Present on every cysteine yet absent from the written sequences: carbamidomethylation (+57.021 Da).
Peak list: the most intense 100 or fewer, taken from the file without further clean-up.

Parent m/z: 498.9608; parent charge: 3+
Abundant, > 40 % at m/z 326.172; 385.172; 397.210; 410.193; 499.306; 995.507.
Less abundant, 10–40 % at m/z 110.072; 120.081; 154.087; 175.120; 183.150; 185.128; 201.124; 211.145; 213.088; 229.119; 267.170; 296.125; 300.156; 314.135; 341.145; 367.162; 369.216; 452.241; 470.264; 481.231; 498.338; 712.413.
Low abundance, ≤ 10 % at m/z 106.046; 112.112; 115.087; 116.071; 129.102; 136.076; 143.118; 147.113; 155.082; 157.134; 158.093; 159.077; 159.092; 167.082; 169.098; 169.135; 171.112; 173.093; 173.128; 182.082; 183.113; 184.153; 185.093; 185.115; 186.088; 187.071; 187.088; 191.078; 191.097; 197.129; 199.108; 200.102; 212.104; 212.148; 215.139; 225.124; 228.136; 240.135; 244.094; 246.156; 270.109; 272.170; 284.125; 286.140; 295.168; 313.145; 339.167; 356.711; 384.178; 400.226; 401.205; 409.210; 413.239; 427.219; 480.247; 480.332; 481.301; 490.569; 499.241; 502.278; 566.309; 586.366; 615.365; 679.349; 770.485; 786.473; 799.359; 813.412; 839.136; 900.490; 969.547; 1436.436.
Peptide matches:
  LAVELGSLPLAFHK (confidence 0.90)
Modifications: none; Elemental formula: C71H115N17O18; Calculated mass: 1493.8606 Da; Error: -0.0 ppm; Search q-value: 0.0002; Organism: Streptomyces rimosus; Order not fixed by the main ion series: L1-A2, V3-E4, G6-L8, A11-H13
Annotation:
* 712.413 = y6
* 185.128 = b2
* 110.072 = immonium H
* 120.081 = immonium F
* 157.134 = a2
* 969.547 = y9
* 129.102 = y1-H2O
* 356.711 = y6²⁺
* 502.278 = y4
* 147.113 = y1
* 413.239 = b4
* 615.365 = y5

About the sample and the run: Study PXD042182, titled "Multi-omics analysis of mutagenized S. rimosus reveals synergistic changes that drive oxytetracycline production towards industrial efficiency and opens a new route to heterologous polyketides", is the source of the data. In terms of species, the sample is from Streptomyces rimosus subsp. rimosus. Experimental condition: material: cells. Peptides were generated by digestion with trypsin. Instrument for these spectra: Q Exactive HF. The peak lists were processed by MaxQuant, which moves fragments of known charge to their 1+ m/z.